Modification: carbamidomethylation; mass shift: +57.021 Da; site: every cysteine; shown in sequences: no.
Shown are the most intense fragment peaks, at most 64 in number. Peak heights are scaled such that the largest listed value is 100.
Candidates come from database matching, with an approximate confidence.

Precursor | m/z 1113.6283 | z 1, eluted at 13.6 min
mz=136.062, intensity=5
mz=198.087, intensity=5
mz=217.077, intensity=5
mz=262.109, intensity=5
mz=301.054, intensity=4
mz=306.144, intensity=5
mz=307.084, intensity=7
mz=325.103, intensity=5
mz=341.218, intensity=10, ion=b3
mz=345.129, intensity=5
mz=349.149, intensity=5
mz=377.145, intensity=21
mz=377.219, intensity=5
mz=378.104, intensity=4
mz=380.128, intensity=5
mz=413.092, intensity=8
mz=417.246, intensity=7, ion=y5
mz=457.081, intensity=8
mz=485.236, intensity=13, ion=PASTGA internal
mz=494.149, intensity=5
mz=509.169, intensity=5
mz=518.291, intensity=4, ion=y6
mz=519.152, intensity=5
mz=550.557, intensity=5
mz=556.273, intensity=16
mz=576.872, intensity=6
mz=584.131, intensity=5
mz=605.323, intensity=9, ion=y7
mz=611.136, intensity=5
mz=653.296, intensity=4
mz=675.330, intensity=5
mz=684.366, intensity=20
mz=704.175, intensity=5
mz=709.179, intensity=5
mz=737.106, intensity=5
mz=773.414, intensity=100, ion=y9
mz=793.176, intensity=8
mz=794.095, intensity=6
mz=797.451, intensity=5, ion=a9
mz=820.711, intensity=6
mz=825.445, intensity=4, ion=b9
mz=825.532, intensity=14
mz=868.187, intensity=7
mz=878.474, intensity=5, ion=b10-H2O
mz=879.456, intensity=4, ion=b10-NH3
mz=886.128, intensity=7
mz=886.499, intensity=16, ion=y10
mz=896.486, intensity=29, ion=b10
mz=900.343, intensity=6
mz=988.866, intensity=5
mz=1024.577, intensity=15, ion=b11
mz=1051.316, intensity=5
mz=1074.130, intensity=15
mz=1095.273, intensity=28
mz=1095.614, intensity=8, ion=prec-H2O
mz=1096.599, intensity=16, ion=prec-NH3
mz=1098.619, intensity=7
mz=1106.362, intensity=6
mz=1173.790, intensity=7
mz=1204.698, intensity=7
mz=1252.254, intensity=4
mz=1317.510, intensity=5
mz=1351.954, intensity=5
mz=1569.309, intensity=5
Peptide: NIIPASTGAAKA, 99%
Modifications: none; Chemical formula: C48H84N14O16; Monoisotopic mass: 1112.6190 Da; Precursor error: +1.8 ppm; Intensity explained: 41%; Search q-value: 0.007

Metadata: The sample was taken from Homo sapiens. A protease was not used on the sample before the peptides were measured. Fragmentation was done with HCD.